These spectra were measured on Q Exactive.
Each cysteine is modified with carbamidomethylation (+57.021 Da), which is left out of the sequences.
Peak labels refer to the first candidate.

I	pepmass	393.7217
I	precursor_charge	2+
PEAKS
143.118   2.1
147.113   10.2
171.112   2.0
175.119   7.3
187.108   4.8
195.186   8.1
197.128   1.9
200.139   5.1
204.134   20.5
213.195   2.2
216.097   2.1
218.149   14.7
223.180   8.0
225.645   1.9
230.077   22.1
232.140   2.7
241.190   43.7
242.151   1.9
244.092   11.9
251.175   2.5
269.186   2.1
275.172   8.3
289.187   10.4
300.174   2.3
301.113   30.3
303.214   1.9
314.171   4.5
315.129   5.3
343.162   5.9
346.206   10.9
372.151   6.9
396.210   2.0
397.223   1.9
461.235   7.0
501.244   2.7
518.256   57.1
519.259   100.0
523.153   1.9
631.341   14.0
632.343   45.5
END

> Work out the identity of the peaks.
mz,ion
147.113,y1 +K
519.259,y4 +N(deam)KE
632.343,y5 +L

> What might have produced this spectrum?
GPLN(deam)KEK (high, 95%)

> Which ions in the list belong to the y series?
y1, y4 and y5.